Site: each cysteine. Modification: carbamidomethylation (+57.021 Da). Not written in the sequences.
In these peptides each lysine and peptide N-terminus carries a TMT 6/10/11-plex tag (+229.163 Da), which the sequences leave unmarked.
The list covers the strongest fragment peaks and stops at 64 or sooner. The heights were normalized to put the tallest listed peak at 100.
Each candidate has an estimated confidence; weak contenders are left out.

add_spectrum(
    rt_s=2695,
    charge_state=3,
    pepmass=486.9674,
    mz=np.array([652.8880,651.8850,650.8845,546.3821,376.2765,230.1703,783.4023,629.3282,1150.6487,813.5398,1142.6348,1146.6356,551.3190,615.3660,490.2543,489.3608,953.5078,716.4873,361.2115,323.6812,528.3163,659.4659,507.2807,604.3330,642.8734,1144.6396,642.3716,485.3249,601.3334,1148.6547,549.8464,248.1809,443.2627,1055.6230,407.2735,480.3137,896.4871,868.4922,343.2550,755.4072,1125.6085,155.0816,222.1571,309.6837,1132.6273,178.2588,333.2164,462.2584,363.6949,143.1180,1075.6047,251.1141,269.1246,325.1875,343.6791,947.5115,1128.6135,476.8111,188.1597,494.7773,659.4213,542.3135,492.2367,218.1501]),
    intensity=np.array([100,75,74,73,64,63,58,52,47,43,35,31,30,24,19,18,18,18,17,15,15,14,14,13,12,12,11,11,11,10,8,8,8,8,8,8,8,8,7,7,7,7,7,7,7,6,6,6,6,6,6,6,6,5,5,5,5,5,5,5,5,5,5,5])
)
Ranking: {"MERPGLGIK": 0.99}
Precursor error: +0.7 ppm
Bond coverage: 8 of 8
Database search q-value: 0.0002
What each peak is:
376.2765  y1
489.3608  y2
546.3821  y3
659.4659  y4
716.4873  y5
813.5398  y6
407.2735  y6²⁺
485.3249  y7²⁺
549.8464  y8²⁺
361.2115  b1
490.2543  b2
323.6812  b3²⁺
542.3135  b8²⁺
476.8111  y7-NH3²⁺
629.3282  b3-NH3
363.6949  b4-NH3²⁺
783.4023  b5-NH3
896.4871  b6-NH3
953.5078  b7-NH3
333.2164  a1
462.2584  a2
325.1875  internal-PGLG
230.1703  cleaved tag

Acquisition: The sample analysed here came from Cricetulus griseus. Conditions of this sample: tmt channels: CHO-K1-IgG cells, CHL-YN-IgG cells, lung tissue (triplicates); fraction: 12. Peptides were generated by digestion with trypsin. Fragmentation: HCD; instrument: Orbitrap Fusion Lumos.